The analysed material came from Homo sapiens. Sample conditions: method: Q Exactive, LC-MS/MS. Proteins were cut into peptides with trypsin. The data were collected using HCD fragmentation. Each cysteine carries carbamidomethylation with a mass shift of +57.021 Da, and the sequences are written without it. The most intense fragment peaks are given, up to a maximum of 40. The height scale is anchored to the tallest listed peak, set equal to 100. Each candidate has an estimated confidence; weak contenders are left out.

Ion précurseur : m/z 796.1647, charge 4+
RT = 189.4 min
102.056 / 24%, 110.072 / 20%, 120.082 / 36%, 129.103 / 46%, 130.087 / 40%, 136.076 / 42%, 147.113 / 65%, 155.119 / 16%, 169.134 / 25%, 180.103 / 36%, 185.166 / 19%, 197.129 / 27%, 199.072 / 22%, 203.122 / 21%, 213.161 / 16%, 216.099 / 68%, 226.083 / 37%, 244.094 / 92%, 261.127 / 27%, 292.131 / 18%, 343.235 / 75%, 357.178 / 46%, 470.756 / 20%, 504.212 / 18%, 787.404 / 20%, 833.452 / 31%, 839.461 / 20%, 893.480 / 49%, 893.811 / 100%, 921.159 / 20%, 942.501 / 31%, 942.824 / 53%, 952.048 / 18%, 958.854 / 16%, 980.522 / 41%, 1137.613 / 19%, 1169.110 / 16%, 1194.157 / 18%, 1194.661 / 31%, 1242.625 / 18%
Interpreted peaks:
102.056 E immonium
110.072 H immonium
129.103 y1-18
130.087 y1-17
136.076 Y immonium
147.113 y1
169.134 internal-PV-28
197.129 internal-PV
216.099 a2
226.083 b2-18
244.094 b2
261.127 internal-LM(ox)
292.131 internal-YQ
343.235 y3
357.178 b3
504.212 b4
893.480 y22(3+)
893.811 y22(3+) iso1
942.501 y23(3+)
1137.613 y19(2+)
1194.157 y20(2+)
1194.661 y20(2+) iso1
Hits:
* NELM(ox)YQLEQDHDLQAILQERELLPVK (90%)
Elemental formula: C139H225N37O46S
Share of listed intensity explained: 68%
Bond coverage: 7 of 25
Protein's organism: Homo sapiens
Order not fixed by the main ion series: N1-E2, Y5-Q6, E8-L23, P24-V25